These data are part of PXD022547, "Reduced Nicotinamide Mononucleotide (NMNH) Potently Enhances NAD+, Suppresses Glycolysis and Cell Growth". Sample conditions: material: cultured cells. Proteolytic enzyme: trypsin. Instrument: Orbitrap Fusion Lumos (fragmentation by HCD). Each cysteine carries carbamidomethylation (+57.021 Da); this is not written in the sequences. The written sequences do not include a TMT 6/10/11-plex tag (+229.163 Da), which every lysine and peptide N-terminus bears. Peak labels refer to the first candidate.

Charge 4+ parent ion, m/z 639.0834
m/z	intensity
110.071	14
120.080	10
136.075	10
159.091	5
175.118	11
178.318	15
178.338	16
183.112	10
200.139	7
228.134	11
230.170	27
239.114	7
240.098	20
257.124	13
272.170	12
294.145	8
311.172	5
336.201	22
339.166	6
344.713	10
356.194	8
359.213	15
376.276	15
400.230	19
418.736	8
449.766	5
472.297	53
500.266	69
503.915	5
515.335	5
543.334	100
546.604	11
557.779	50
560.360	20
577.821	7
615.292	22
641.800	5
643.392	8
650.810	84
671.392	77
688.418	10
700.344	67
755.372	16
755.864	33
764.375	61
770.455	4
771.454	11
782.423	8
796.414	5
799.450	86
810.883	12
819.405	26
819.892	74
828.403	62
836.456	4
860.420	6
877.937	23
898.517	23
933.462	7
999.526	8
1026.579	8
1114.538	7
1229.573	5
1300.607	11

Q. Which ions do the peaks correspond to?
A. y(1) +R at 175.118 | y(5) at 836.456 | y(5)++ at 418.736 | y(6) +Y at 999.526 | y(6)++ at 500.266 | y(7) +D at 1114.538 | y(7)++ at 557.779 | y(8) +D at 1229.573 | y(8)++ at 615.292 | y(9) +A at 1300.607 | y(9)++ at 650.810 | y(10)++ +V at 700.344 | y(11)++ +Q at 764.375 | y(12)++ +Q at 828.403 | y(13)++ +V at 877.937 | b(1) +E at 359.213 | b(2) +L at 472.297 | b(3) +A at 543.334 | b(4) +Q at 671.392 | b(5) +Q at 799.450 | b(6) +V at 898.517 | b(7) +Q at 1026.579 | y(9)-H2O++ at 641.800 | y(11)-H2O++ at 755.372 | y(11)-NH3++ at 755.864 | y(12)-H2O++ at 819.405 | y(12)-NH3++ at 819.892 | y(14)-NH3++ at 933.462 | b(5)-NH3 at 782.423 | a(3) at 515.335 | a(4) at 643.392 | a(5) at 771.454 | QV-CO internal at 200.139 | QV internal at 228.134 | QQ internal at 257.124 | QQV internal at 356.194 | immonium Y at 136.075 | cleaved tag at 230.170

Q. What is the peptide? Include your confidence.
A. ELAQQVQQVADDYGKCSR
P(correct): 0.99

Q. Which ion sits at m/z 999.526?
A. You are looking at y(6) at m/z 999.526, which corresponds to the last 6 residues (YGKCSR), charge 1+.

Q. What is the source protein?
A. Probable ATP-dependent RNA helicase DDX17 (DDX17, Q92841), residues 255 to 272.

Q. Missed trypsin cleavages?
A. 1 in total, after K15.

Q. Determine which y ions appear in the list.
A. y1, y5, y6, y7, y8, y9, y10, y11, y12 and y13.